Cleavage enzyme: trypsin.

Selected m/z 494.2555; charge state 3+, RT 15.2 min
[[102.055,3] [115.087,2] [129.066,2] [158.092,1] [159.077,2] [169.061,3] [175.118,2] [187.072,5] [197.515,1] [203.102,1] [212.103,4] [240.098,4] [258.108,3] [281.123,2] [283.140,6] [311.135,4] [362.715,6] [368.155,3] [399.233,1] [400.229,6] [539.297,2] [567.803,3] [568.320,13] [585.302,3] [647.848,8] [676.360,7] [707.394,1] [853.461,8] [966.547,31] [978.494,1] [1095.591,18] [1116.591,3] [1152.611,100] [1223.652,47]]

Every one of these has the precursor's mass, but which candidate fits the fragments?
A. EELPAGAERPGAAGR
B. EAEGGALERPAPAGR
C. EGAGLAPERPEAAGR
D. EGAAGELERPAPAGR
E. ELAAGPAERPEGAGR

Answer D: EGAAGELERPAPAGR. The b and y ion matches total 2 for A, 7 for B, 7 for C, 13 for D and 2 for E.

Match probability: 0.99
Peak labels: 102.055 = a1; 129.066 = internal GA; 158.092 = y1-NH3; 159.077 = a2; 169.061 = b2-H2O; 175.118 = y1; 187.072 = b2; 240.098 = b3-H2O; 258.108 = b3; 311.135 = b4-H2O; 362.715 = y7++; 368.155 = b5-H2O; 399.233 = internal LER; 400.229 = y4; 539.297 = y10-H2O++; 567.803 = y11-H2O++; 568.320 = y6; 647.848 = y13++; 676.360 = y14++; 707.394 = y7-NH3; 853.461 = y8; 966.547 = y9; 1095.591 = y10; 1152.611 = y11; 1223.652 = y12